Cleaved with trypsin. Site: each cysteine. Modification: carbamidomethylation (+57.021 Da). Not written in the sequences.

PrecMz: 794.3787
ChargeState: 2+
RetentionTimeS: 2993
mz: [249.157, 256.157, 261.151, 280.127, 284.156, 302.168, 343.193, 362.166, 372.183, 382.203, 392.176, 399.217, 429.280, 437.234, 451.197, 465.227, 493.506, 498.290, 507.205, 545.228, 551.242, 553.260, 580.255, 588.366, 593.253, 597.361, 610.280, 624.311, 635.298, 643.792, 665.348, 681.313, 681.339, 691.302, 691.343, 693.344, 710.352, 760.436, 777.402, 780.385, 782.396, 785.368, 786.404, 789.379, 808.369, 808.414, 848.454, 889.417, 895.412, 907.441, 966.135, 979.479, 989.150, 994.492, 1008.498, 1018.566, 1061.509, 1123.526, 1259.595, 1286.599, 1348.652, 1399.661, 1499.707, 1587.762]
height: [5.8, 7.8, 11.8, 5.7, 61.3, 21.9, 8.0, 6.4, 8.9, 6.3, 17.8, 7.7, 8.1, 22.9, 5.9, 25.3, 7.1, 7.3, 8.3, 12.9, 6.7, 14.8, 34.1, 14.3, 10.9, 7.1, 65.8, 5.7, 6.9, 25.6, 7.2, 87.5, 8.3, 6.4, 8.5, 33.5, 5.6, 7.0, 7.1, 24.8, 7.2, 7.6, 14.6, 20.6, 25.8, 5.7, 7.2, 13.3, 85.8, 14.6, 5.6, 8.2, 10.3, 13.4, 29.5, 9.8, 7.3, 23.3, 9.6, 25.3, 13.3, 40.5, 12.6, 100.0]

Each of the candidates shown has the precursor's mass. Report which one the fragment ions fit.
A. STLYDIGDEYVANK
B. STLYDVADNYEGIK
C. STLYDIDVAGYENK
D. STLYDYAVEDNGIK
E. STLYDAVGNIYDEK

The answer is C, STLYDIDVAGYENK. b and y ions matched to peaks: 11 for A, 8 for B, 17 for C, 8 for D and 8 for E.

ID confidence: 99%
Interpreted peaks:
m/z 261.15: y2 +NK
m/z 553.26: y4 +YE
m/z 610.28: y5 +G
m/z 681.31: y6 +A
m/z 780.39: y7 +V
m/z 895.41: y8 +D
m/z 1008.50: y9 +I
m/z 1123.53: y10 +D
m/z 1286.60: y11 +Y
m/z 643.79: y11^2
m/z 1399.66: y12 +L
m/z 302.17: b3 +STL
m/z 465.23: b4 +Y
m/z 580.26: b5 +D
m/z 693.34: b6 +I
m/z 808.37: b7 +D
m/z 907.44: b8 +V
m/z 372.18: y3-18
m/z 593.25: y5-17
m/z 691.34: y12-18^2
m/z 284.16: b3-18
m/z 889.42: b8-18
m/z 665.35: a6
m/z 785.37: parent-18^2
m/z 507.21: internal-YDID